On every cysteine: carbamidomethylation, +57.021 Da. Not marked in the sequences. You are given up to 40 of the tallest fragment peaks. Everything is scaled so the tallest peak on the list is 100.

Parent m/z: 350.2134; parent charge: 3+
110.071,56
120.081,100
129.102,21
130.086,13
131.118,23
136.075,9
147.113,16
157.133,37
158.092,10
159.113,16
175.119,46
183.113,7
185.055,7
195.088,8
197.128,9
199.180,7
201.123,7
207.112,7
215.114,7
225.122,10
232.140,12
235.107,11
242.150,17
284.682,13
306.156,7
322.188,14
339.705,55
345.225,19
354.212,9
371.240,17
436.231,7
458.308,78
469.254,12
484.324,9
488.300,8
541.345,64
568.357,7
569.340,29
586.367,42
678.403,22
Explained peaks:
y1 +R: 175.119
y3 +PV: 371.240
y4 +L: 484.324
y5 +G: 541.345
y1-NH3: 158.092
y3-NH3: 354.212
a2: 157.133
Imm-H: 110.071
Peptide: ALSVHGLPVR, probability 90%
Precursor error: -0.5 ppm
Matched intensity: 29%
Backbone bonds with an ion: 4 of 9
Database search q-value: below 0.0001
Species: Mus musculus
Stretches of unproven order: A1-H5, P8-V9

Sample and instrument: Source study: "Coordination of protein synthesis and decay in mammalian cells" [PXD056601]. Origin (species): Mus musculus. Enzyme used for proteolysis: trypsin. Fragmentation by HCD; spectra measured on Orbitrap Exploris 480.